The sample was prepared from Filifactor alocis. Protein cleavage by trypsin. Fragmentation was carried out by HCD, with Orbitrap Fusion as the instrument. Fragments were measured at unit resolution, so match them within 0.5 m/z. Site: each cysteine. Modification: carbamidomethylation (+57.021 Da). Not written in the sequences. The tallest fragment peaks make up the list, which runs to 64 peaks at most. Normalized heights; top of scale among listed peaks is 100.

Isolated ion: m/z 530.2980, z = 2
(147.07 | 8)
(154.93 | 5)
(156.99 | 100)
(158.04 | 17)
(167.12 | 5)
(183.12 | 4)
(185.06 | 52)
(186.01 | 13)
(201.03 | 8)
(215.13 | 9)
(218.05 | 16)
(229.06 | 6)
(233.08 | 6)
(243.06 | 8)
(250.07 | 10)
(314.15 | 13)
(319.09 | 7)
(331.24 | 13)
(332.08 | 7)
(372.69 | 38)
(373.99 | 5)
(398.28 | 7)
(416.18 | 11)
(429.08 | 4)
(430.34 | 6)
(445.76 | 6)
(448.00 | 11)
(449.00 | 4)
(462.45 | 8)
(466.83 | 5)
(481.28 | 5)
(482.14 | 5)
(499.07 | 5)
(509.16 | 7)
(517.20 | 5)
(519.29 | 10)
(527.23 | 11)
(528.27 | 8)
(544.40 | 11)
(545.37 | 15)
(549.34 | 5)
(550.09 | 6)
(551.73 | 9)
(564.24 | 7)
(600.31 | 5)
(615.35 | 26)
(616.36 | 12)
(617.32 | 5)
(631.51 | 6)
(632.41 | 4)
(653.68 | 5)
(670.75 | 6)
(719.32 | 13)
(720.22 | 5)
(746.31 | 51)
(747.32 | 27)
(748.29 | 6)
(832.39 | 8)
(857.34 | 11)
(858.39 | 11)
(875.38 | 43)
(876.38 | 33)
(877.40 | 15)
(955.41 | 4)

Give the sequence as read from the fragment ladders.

The precursor is at m/z 530.2980, its charge is 2+, and its neutral mass is 1058.581 Da.

The y ions, taken from the C-terminus, build up from water plus a proton (19.018):
y1 147.07: +128.05 = K/Q
y2 218.05: +70.98 = A
y3 331.24: +113.19 = L/I
y4 430.34: +99.10 = V
y5 544.40: +114.06 = N
y6 615.35: +70.95 = A
y7 746.31: +130.96 = M
y8 875.38: +129.07 = E
Delta mass, final y ion to intact peptide (MH+): 184.21 = a gap that fits A + L/I, or P + S (order open)

b ions in order from the N-terminus, measured from a proton (1.007):
b2 185.06: +184.05 = a gap that fits A + L/I, or P + S (order open)
b3 314.15: +129.09 = E

What the steps support is [184.05 Da]EMANVLA(K/Q); they leave the rest open. I and L are not distinguished.

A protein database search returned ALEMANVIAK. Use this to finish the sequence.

The gap of 184.05 is AL, calculated 184.121.
Whole peptide: calculated 1058.579 Da, measured 1058.581.

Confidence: 99%
Interpreted peaks:
147.07 y1
156.99 a2
167.12 b2-H2O
185.06 b2
201.03 y2-NH3
218.05 y2
314.15 b3
331.24 y3
430.34 y4
527.23 y5-NH3
544.40 y5
615.35 y6
616.36 y6 M+1
746.31 y7
747.32 y7 M+1
857.34 y8-H2O
875.38 y8